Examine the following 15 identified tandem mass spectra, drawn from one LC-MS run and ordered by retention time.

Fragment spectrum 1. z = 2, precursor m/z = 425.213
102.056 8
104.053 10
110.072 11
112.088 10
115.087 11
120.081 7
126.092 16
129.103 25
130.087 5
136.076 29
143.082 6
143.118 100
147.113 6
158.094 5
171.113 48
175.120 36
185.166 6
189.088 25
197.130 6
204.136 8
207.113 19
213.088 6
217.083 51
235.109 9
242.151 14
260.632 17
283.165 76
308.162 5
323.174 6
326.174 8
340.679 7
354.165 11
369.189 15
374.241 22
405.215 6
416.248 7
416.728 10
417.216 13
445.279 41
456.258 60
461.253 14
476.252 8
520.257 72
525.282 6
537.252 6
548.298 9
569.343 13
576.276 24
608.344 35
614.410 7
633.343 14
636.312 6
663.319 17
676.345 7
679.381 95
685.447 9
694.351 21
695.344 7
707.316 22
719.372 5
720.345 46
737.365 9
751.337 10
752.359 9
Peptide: SEIPTM[+15.9949]R, probability 90%
Fragment ions: immonium E = 102.056, immonium M = 104.053, immonium R-NH3 = 112.088, y(1)-NH3 = 158.094, y(1) = 175.120, a(2) = 189.088, b(2) = 217.083, y(4)++ = 260.632, y(4)-CH4SO = 456.258, y(4) = 520.257, y(5)-CH4SO = 569.343, y(5) = 633.343

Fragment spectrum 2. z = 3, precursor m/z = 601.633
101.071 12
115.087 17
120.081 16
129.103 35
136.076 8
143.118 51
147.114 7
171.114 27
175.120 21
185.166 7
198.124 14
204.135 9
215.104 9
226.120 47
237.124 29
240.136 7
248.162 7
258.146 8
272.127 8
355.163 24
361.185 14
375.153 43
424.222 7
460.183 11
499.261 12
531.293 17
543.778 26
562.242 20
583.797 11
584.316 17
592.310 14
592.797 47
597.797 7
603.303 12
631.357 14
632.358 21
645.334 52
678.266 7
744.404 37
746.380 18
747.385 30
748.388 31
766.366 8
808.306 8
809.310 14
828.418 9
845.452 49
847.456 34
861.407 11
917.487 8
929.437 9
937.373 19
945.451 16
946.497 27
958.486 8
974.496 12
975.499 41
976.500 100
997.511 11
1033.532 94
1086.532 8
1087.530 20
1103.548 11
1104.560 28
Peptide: FAKFDHKYYPEETK, probability 90%
Fragment ions: immonium F = 120.081, y(1)-H2O = 129.103, immonium Y = 136.076, y(1) = 147.114, y(2) = 248.162, y(9)++ = 597.797, y(5) = 603.303, y(6) = 766.366, y(13)++ = 828.418, y(7) = 929.437
Probable co-eluting peptide: AVSTTVNGIGER (2+), giving b(2) = 171.114, y(1) = 175.120, b(3) = 258.146, y(3) = 361.185, y(5) = 531.293, y(6) = 645.334, y(7) = 744.404, y(8) = 845.452, y(9) = 946.497, y(10) = 1033.532

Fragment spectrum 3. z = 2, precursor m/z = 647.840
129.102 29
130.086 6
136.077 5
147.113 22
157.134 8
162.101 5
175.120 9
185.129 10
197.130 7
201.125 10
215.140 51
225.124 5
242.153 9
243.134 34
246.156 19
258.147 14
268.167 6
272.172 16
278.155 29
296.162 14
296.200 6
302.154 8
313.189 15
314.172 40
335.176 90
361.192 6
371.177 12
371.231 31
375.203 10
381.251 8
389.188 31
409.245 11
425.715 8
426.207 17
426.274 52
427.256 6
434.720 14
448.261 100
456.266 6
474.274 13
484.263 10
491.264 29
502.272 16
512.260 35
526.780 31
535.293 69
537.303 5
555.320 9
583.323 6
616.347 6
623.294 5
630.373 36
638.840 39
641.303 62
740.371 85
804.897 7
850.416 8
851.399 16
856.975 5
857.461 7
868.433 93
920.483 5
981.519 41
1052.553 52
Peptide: ELALQVEHEAR, probability 90%
Fragment ions: internal LA-CO = 157.134, y(1) = 175.120, internal LA = 185.129, a(2) = 215.140, b(2)-H2O = 225.124, internal LQ = 242.153, b(2) = 243.134, y(2) = 246.156, b(3)-H2O = 296.162, internal ALQ = 313.189, b(3) = 314.172, y(3) = 375.203, b(4)-H2O = 409.245, y(7)-H2O++ = 425.715, y(7)-NH3++ = 426.207, internal LALQ = 426.274, b(4) = 427.256, y(7)++ = 434.720, y(8)++ = 491.264, y(4) = 512.260, y(9)++ = 526.780, b(5)-H2O = 537.303, b(5) = 555.320, y(10)++ = 583.323, y(5)-H2O = 623.294, p-H2O++ = 638.840, y(5) = 641.303, y(6) = 740.371, y(7)-H2O = 850.416, y(7)-NH3 = 851.399, y(7) = 868.433, b(8) = 920.483, y(8) = 981.519, y(9) = 1052.553

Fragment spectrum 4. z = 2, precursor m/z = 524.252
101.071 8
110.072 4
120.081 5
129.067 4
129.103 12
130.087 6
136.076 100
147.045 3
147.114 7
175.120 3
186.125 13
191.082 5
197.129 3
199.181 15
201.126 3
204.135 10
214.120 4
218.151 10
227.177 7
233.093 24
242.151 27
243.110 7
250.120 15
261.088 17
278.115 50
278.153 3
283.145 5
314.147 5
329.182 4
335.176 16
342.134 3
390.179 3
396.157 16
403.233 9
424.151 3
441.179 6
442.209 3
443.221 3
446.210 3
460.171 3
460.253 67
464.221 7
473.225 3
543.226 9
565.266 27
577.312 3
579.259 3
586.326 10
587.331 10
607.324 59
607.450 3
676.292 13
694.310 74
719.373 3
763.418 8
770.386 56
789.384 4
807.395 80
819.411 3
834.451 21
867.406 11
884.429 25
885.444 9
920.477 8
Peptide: YNYFGGQAK, probability 99%
Fragment ions: immonium Q = 101.071, immonium F = 120.081, y(1)-H2O = 129.103, y(1)-NH3 = 130.087, immonium Y = 136.076, y(1) = 147.114, y(2)-NH3 = 201.126, y(2) = 218.151, internal GGQ = 243.110, a(2) = 250.120, b(2)-NH3 = 261.088, b(2) = 278.115, internal GGQA = 314.147, y(3)-NH3 = 329.182, internal FGGQ = 390.179, y(4) = 403.233, b(3)-NH3 = 424.151, b(3) = 441.179, y(5) = 460.253, y(6) = 607.324, y(7) = 770.386, y(8)-NH3 = 867.406, y(8) = 884.429
Probable co-eluting peptide: GAIIETEMGK (2+), giving b(2) = 129.067, y(2) = 204.135, b(3) = 242.151, y(3) = 335.176, y(4) = 464.221, y(5) = 565.266, y(6) = 694.310, y(7) = 807.395, y(8) = 920.477

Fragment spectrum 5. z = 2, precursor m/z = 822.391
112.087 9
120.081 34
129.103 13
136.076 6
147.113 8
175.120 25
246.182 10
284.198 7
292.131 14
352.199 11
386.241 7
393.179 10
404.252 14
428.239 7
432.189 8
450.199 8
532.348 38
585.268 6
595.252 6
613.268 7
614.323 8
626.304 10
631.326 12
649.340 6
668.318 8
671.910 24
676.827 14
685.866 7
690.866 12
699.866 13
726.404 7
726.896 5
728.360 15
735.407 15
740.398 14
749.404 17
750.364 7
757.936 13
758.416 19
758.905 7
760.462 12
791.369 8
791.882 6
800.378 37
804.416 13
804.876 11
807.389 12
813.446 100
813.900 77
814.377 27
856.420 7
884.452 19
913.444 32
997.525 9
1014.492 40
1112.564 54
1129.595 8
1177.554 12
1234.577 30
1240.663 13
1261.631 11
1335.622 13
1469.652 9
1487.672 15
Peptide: SGFTGYTGQNWNRR, probability 90%
Fragment ions: immonium R-NH3 = 112.087, immonium F = 120.081, immonium Y = 136.076, y(1) = 175.120, b(3) = 292.131, b(4) = 393.179, y(3)-NH3 = 428.239, b(5)-H2O = 432.189, b(5) = 450.199, a(6) = 585.268, b(6)-H2O = 595.252, b(6) = 613.268, y(4)-NH3 = 614.323, y(10)++ = 626.304, y(11)-NH3++ = 668.318, y(11)++ = 676.827, y(5)-NH3 = 728.360, y(12)++ = 750.364, y(6)-NH3 = 856.420, y(7)-NH3 = 913.444, y(8)-NH3 = 1014.492, y(9)-NH3 = 1177.554, y(10)-NH3 = 1234.577, y(11)-NH3 = 1335.622, b(13) = 1469.652
Probable co-eluting peptide: EGDVLRVDLDKGTVK (2+), giving y(1) = 147.113, y(2) = 246.182, y(4) = 404.252, y(5) = 532.348, y(7) = 760.462, b(8) = 884.452, b(10) = 1112.564, b(11) = 1240.663

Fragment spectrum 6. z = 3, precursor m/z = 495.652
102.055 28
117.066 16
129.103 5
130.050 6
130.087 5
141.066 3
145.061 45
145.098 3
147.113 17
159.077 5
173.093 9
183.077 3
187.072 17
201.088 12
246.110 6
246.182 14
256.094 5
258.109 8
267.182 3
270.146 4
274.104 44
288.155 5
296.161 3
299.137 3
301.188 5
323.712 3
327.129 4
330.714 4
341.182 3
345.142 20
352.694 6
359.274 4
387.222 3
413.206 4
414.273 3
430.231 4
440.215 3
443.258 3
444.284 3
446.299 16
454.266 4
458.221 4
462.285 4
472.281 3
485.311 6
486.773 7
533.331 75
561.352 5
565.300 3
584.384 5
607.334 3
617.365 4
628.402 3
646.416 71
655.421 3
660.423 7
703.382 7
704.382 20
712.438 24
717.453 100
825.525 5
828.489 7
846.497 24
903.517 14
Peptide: PKHVVVIGAVALGPK, probability 90%
Fragment ions: y(1)-H2O = 129.103, y(1)-NH3 = 130.087, y(1) = 147.113, y(3) = 301.188, b(6)++ = 330.714, y(4) = 414.273, b(4) = 462.285, y(5) = 485.311, b(5) = 561.352, y(6) = 584.384, y(7) = 655.421, b(6) = 660.423, y(8) = 712.438, y(9) = 825.525
Probable co-eluting peptide: SGEALSSIVK (2+), giving b(2) = 145.061, y(2) = 246.182, b(3) = 274.104, b(4) = 345.142, y(4) = 446.299, y(5) = 533.331, y(6) = 646.416, y(7) = 717.453, y(8) = 846.497, y(9) = 903.517

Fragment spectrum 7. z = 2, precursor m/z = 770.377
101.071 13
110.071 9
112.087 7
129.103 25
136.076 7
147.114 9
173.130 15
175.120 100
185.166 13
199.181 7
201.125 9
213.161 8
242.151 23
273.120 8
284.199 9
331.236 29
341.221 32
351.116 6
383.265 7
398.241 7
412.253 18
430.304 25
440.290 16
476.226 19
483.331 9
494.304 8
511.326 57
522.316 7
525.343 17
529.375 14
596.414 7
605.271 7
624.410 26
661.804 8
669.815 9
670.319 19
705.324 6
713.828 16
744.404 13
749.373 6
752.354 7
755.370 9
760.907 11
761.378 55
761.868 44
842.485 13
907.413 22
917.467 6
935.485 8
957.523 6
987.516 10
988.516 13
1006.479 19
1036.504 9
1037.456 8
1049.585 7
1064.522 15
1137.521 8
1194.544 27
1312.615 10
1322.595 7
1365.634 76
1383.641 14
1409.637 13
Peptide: ISQGMVYREWDR, probability 99%
Fragment ions: immonium Q = 101.071, immonium R-NH3 = 112.087, immonium Y = 136.076, a(2) = 173.130, y(1) = 175.120, b(2) = 201.125, y(2)-NH3 = 273.120, y(3) = 476.226, y(4) = 605.271, y(10)-NH3++ = 661.804, y(10)++ = 670.319, y(11)-NH3++ = 705.324, y(11)++ = 713.828, y(5) = 761.378, p-NH3++ = 761.868, y(6)-NH3 = 907.413, b(8)-H2O = 917.467, b(8) = 935.485, y(7)-NH3 = 1006.479, b(9) = 1064.522, y(8)-NH3 = 1137.521, y(9)-NH3 = 1194.544, y(10)-NH3 = 1322.595, b(11) = 1365.634, y(11)-NH3 = 1409.637

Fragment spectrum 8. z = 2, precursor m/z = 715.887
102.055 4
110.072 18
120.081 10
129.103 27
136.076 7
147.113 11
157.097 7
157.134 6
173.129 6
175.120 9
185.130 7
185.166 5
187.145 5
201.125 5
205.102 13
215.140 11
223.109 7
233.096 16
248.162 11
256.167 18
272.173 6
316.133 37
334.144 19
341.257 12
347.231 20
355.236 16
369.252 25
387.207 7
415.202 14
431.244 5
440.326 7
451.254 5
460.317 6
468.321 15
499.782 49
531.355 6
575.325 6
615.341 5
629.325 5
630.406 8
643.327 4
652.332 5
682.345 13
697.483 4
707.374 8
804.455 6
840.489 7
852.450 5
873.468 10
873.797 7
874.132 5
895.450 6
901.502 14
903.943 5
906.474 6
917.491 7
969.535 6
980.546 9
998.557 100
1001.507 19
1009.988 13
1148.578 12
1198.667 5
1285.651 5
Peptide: TMTVPPGTTLDGLK, probability 90%
Fragment ions: y(1)-H2O = 129.103, y(1) = 147.113, internal TV-CO = 173.129, internal TL-CO = 187.145, internal TV = 201.125, a(2) = 205.102, internal TL = 215.140, b(2) = 233.096, b(3)-H2O = 316.133, b(3) = 334.144, b(4)-H2O = 415.202, y(9)++ = 451.254, y(10)++ = 499.782, p-NH3++ = 707.374, y(8) = 804.455, y(9) = 901.502, y(10)-H2O = 980.546, y(10) = 998.557, y(12) = 1198.667

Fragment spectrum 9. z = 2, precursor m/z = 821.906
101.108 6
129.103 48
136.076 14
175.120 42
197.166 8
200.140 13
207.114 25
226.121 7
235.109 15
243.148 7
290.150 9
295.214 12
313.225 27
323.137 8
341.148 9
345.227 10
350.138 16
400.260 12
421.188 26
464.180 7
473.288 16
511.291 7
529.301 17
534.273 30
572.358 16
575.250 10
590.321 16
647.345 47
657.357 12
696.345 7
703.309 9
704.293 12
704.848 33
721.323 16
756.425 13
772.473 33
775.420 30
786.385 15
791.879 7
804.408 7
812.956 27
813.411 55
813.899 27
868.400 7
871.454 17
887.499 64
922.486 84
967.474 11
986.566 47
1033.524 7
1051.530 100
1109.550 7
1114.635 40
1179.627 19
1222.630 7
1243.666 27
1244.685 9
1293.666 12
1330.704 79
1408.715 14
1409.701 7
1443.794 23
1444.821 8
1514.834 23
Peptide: AYDNKEFQIIMDR, probability 99%
Fragment ions: immonium K = 101.108, immonium Y = 136.076, y(1) = 175.120, a(2) = 207.114, b(2) = 235.109, internal NK = 243.148, y(2) = 290.150, b(3) = 350.138, y(3) = 421.188, b(4) = 464.180, y(4) = 534.273, b(5)-NH3 = 575.250, y(9)++ = 590.321, y(10)++ = 647.345, y(11)-NH3++ = 696.345, b(6)-H2O = 703.309, b(6)-NH3 = 704.293, y(11)++ = 704.848, b(6) = 721.323, y(6) = 775.420, y(12)++ = 786.385, b(7) = 868.400, y(7) = 922.486, y(8)-H2O = 1033.524, y(8) = 1051.530, b(9) = 1109.550, y(9) = 1179.627, b(10) = 1222.630, y(10) = 1293.666, y(11) = 1408.715
Probable co-eluting peptide: KAISEQVDSIVQAVR (2+), giving b(2) = 200.140, b(3) = 313.225, y(3) = 345.227, b(4) = 400.260, y(4) = 473.288, b(5) = 529.301, y(5) = 572.358, b(6) = 657.357, b(7) = 756.425, y(7) = 772.473, b(8) = 871.454, y(8) = 887.499, y(9) = 986.566, y(10) = 1114.635, y(11) = 1243.666, y(12) = 1330.704, y(13) = 1443.794, y(14) = 1514.834

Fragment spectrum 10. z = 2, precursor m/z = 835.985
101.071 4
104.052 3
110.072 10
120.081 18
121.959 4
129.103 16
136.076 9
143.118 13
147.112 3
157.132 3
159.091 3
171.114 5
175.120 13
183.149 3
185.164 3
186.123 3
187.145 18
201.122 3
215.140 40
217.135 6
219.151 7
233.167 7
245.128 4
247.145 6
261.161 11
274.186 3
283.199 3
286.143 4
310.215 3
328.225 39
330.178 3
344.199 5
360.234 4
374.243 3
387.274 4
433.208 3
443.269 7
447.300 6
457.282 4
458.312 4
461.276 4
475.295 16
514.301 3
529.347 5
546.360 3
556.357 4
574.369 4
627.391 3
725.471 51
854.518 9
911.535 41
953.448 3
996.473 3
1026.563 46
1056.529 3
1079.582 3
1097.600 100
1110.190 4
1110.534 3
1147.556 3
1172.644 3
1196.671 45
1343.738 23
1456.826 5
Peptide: TLLFVADGEPVAALVR, probability 99%
Fragment ions: immonium F = 120.081, internal VA-CO = 143.118, internal VA = 171.114, y(1) = 175.120, a(2) = 187.145, b(2) = 215.140, internal FV-CO = 219.151, internal LF-CO = 233.167, internal FV = 247.145, internal LF = 261.161, y(2) = 274.186, internal VAD = 286.143, b(3)-H2O = 310.215, b(3) = 328.225, internal LLF = 374.243, y(3) = 387.274, internal FVAD = 433.208, a(4) = 447.300, b(4)-H2O = 457.282, y(4) = 458.312, b(4) = 475.295, y(5) = 529.347, b(5)-H2O = 556.357, b(6)-H2O = 627.391, y(7) = 725.471, y(8) = 854.518, y(9) = 911.535, y(10) = 1026.563, y(11)-H2O = 1079.582, y(11) = 1097.600, y(12) = 1196.671, y(13) = 1343.738, y(14) = 1456.826

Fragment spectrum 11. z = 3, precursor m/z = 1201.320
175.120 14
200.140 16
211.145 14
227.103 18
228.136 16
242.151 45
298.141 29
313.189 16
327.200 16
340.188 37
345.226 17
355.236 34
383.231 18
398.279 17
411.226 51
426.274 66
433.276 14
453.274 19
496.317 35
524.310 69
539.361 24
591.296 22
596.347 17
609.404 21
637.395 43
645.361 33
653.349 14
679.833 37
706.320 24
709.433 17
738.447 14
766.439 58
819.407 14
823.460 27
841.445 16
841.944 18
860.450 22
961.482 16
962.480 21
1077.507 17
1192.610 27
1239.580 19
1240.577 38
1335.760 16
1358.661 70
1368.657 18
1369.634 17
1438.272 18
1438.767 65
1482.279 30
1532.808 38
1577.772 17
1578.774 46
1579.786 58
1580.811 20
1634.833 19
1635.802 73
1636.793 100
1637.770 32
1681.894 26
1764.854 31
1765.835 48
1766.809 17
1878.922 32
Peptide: AAVLALTSPSVNLILGDDGLPLLPASAGDSQPDTGKK, probability 90%
Fragment ions: b(3) = 242.151, b(4) = 355.236, a(5) = 398.279, b(5) = 426.274, y(4) = 433.276, b(6) = 539.361, y(6) = 645.361, y(14)++ = 679.833, b(8)-H2O = 709.433, y(17)++ = 841.445, y(17)++ isotope = 841.944, y(8) = 860.450, y(14) = 1358.661, y(29)++ = 1438.272, y(17) = 1681.894
Probable co-eluting peptide: APELLLEGPLQYDAAIDMDVAR (2+), giving y(1) = 175.120, b(3) = 298.141, y(3) = 345.226, b(4) = 411.226, b(5) = 524.310, y(5) = 591.296, b(6) = 637.395, y(6) = 706.320, b(7) = 766.439, y(7) = 819.407, b(8) = 823.460, y(9) = 961.482, y(11) = 1239.580, y(14) = 1577.772

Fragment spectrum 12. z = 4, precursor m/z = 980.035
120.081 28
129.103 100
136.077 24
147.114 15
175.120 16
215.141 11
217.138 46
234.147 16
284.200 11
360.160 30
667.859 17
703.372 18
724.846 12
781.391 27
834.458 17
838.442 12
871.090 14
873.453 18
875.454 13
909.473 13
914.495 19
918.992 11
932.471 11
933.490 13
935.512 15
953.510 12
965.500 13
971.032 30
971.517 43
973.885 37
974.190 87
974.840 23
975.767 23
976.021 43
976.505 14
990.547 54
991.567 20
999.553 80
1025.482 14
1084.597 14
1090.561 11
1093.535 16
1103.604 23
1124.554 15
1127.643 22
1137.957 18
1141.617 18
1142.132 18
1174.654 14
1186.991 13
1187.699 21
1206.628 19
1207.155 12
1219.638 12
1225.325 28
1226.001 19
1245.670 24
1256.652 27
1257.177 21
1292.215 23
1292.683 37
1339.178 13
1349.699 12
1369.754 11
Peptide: MIDFKSELEKIATENNLLDETIEIKPVNVNLESK, probability 90%
Fragment ions: immonium F = 120.081, y(1)-H2O = 129.103, y(1) = 147.114, a(2) = 217.138, y(2) = 234.147, b(3) = 360.160, b(11)++ = 667.859, b(12)++ = 703.372, b(15)++ = 875.454, y(16)++ = 914.495, y(32)++++ = 918.992, b(16)++ = 932.471, y(17)++ = 971.032, p-NH3++++ = 975.767, p-NH3++++ isotope = 976.021, y(9) = 999.553, y(19)++ = 1084.597, b(9) = 1093.535, y(10) = 1127.643, y(20)++ = 1141.617, y(22)++ = 1256.652, b(23)++ = 1339.178, y(12) = 1369.754

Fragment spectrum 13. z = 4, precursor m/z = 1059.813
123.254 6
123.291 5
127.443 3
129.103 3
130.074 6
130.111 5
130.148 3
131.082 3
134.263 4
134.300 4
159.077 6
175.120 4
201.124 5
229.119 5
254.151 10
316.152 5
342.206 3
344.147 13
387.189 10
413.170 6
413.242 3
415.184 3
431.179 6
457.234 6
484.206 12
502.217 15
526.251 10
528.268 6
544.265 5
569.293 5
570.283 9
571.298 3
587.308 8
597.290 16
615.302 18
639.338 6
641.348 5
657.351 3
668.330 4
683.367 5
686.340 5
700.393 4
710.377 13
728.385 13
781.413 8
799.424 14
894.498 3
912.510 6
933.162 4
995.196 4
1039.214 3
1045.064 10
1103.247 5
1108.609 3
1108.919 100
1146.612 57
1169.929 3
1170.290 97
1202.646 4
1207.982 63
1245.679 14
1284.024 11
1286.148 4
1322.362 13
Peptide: ASLDDLLALPLMGEARPSPAEVREELENNAQSILGYVVR, probability 90%
Fragment ions: a(2) = 131.082, b(2) = 159.077, y(1) = 175.120, internal SL = 201.124, internal LD = 229.119, b(3)-H2O = 254.151, internal SLD = 316.152, internal DLL = 342.206, internal LDD = 344.147, b(4) = 387.189, internal DLLA = 413.242, internal SLDD = 431.179, internal LDDL = 457.234, b(5)-H2O = 484.206, b(5) = 502.217, a(6) = 587.308, b(6)-H2O = 597.290, b(6) = 615.302, a(7) = 700.393, b(7)-H2O = 710.377, b(7) = 728.385, b(8)-H2O = 781.413, b(8) = 799.424, b(9)-H2O = 894.498, b(9) = 912.510, y(25)+++ = 933.162, y(27)+++ = 995.196, y(18)++ = 1045.064, y(30)+++ = 1108.919, y(31)+++ = 1146.612, y(32)+++ = 1170.290, y(11)-NH3 = 1202.646, y(33)+++ = 1207.982, y(34)+++ = 1245.679, y(35)+++ = 1284.024, y(36)+++ = 1322.362

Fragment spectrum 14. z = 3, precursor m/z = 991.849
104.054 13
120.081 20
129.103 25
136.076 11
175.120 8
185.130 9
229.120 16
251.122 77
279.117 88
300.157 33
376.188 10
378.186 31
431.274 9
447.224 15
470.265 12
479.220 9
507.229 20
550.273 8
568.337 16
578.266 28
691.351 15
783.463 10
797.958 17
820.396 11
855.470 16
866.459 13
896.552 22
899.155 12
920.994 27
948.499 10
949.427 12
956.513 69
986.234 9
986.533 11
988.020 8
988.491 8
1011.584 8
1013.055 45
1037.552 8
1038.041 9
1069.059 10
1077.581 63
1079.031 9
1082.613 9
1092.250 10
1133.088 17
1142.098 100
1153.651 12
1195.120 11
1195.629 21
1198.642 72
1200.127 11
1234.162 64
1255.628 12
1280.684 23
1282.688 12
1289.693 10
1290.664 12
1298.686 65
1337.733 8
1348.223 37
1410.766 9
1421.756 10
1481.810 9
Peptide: MFVEALEEIAMDIAKEAADLSKHAGRK, probability 99%
Fragment ions: immonium M = 104.054, immonium F = 120.081, y(1)-H2O = 129.103, internal AL = 185.130, internal VE = 229.120, a(2) = 251.122, b(2) = 279.117, internal VEA = 300.157, internal FVE = 376.188, b(3) = 378.186, y(4) = 431.274, internal FVEA = 447.224, b(4) = 507.229, a(5) = 550.273, y(5) = 568.337, b(5) = 578.266, b(6) = 691.351, y(7) = 783.463, y(15)++ = 797.958, b(7) = 820.396, y(16)++ = 855.470, y(8) = 896.552, y(17)++ = 920.994, b(8) = 949.427, y(18)++ = 956.513, y(9) = 1011.584, y(19)++ = 1013.055, y(20)-NH3++ = 1069.059, y(20)++ = 1077.581, y(10) = 1082.613, y(21)-H2O++ = 1133.088, y(21)++ = 1142.098, y(11) = 1153.651, y(22)++ = 1198.642, y(23)++ = 1234.162, y(12) = 1282.688, y(24)++ = 1298.686, y(25)++ = 1348.223, y(26)++ = 1421.756, y(14) = 1481.810

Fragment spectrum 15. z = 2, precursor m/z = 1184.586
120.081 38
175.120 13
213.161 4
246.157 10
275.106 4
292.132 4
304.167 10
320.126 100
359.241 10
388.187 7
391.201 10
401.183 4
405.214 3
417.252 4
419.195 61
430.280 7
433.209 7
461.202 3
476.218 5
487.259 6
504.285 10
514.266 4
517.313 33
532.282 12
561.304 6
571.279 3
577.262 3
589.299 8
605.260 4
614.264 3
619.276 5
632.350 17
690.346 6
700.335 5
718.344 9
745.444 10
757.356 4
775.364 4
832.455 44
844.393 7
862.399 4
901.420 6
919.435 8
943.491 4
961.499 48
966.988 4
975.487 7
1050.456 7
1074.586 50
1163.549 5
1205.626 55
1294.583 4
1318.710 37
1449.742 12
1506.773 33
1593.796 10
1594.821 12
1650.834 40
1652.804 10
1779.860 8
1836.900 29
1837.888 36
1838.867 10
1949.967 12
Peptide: DGFVLGEGSGMLMLESLDSALAR, probability 99%
Fragment ions: immonium F = 120.081, y(1) = 175.120, internal VL = 213.161, y(2) = 246.157, a(3) = 292.132, internal GFV = 304.167, b(3) = 320.126, y(3) = 359.241, a(4) = 391.201, b(4)-H2O = 401.183, internal GFVL = 417.252, b(4) = 419.195, y(4) = 430.280, internal LMLE = 487.259, a(5) = 504.285, b(5)-H2O = 514.266, y(5) = 517.313, b(5) = 532.282, a(6) = 561.304, b(6) = 589.299, a(7) = 690.346, b(7)-H2O = 700.335, b(7) = 718.344, b(8)-H2O = 757.356, b(8) = 775.364, y(8) = 832.455, b(9)-H2O = 844.393, b(9) = 862.399, b(10)-H2O = 901.420, y(9)-H2O = 943.491, y(9) = 961.499, y(19)-NH3++ = 966.988, y(19)++ = 975.487, b(11) = 1050.456, y(10) = 1074.586, b(12) = 1163.549, y(11) = 1205.626, b(13) = 1294.583, y(12) = 1318.710, y(13) = 1449.742, y(14) = 1506.773, y(15) = 1593.796, y(16) = 1650.834, y(17) = 1779.860, y(18) = 1836.900, y(18) isotope = 1837.888, y(19) = 1949.967

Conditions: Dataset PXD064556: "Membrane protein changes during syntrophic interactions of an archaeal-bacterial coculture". Species listed for the study: Nitratidesulfovibrio vulgaris str. Hildenborough and Methanococcus maripaludis S2. Sample details: material: whole cells; medium: CCMA medium, anaerobic, 37 °C; time: stationary phase. The peptides result from digestion with trypsin. Fragmentation was carried out by HCD, with Orbitrap Exploris 480 as the instrument.